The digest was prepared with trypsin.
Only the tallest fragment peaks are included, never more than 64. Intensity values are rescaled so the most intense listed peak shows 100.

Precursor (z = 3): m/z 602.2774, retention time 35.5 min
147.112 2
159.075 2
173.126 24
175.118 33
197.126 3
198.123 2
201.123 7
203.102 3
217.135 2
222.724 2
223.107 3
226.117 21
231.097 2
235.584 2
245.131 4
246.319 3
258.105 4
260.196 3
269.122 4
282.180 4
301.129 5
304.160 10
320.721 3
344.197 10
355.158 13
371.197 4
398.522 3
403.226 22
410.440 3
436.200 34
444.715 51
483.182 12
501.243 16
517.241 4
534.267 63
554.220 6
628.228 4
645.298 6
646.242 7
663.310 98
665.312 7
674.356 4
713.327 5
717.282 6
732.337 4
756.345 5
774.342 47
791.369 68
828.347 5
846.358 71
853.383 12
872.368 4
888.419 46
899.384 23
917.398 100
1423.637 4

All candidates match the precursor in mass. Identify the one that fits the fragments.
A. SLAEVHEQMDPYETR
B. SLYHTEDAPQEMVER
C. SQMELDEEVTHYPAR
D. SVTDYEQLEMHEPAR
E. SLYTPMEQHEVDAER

Choose B, SLYHTEDAPQEMVER. Matched b and y ions: 3 for A, 12 for B, 2 for C, 1 for D and 3 for E.

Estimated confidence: 99%
Ion assignments: 175.12 = y1 | 304.16 = y2 | 403.23 = y3 | 534.27 = y4 | 663.31 = y5 | 791.37 = y6 | 888.42 = y7 | 444.72 = y7++ | 201.12 = b2 | 501.24 = b4 | 846.36 = b7 | 917.40 = b8 | 517.24 = y4-NH3 | 645.30 = y5-H2O | 774.34 = y6-NH3 | 436.20 = y7-NH3++ | 713.33 = b6-H2O | 828.35 = b7-H2O | 899.38 = b8-H2O | 173.13 = a2 | 198.12 = int(PQ-CO) | 203.10 = int(TE-CO) | 226.12 = int(PQ) | 231.10 = int(TE) | 258.11 = int(QE) | 301.13 = int(YH) | 355.16 = int(PQE) | 483.18 = int(HTED)